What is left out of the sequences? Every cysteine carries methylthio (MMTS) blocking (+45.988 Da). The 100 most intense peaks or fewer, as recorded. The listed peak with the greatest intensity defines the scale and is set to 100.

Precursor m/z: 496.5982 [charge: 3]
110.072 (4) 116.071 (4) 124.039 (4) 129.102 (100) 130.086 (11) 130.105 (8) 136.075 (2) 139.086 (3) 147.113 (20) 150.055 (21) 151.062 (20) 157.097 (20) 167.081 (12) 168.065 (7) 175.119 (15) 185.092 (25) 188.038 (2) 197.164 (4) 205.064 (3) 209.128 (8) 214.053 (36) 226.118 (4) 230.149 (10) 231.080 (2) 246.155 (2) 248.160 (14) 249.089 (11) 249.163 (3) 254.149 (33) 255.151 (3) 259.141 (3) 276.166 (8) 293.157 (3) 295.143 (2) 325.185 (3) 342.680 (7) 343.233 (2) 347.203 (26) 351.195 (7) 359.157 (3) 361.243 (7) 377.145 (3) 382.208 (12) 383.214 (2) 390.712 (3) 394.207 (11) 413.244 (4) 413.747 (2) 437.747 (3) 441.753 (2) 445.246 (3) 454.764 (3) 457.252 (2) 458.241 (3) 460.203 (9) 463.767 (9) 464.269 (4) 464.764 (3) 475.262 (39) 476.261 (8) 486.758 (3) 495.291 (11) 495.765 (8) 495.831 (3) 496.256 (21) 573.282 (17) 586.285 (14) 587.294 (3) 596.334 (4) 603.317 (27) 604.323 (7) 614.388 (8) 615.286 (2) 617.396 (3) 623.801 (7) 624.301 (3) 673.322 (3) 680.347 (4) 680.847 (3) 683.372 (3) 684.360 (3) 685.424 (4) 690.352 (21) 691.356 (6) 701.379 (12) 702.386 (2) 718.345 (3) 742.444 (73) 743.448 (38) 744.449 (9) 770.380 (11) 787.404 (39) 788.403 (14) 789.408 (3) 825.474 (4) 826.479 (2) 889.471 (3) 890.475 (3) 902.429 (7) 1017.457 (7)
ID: KLTKDDPSQQATR [0.99]
PTMs: none | Calculated mass: 1486.7740 Da | Explained intensity: 36% | Bond coverage: 12 of 12 | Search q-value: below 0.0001 | Order not fixed by the main ion series: none
Assignments: 175.119: y1, 259.141: y2-NH3, 276.166: y2, 293.157: y5-H2O^2+, 342.680: b6-NH3^2+, 343.233: b3, 347.203: y3, 351.195: b6^2+, 359.157: internal-KDD, 390.712: b7-H2O^2+, 394.207: y7^2+, 457.252: y4-H2O, 458.241: y4-NH3, 460.203: internal-TKDD, 475.262: y4, 476.261: y4 M+1, 573.282: y10^2+, 586.285: y5-NH3, 587.294: y5-NH3 M+1, 603.317: y5, 604.323: y5 M+1, 615.286: y11-NH3^2+, 623.801: y11^2+, 624.301: y11^2+ M+1, 673.322: y6-NH3, 680.347: y12^2+, 680.847: y12^2+ M+1, 683.372: b6-H2O, 684.360: b6-NH3, 690.352: y6, 691.356: y6 M+1, 701.379: b6, 702.386: b6 M+1, 770.380: y7-NH3, 787.404: y7, 788.403: y7 M+1, 789.408: y7 M+2, 902.429: y8, 1017.457: y9

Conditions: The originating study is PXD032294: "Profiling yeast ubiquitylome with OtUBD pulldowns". The material is from Saccharomyces cerevisiae. Sample details: material: whole cell lysate, affinity pulldown eluate; medium: YPD; time: mid-exponential phase. The protease used was trypsin. Instrument of acquisition: Q Exactive.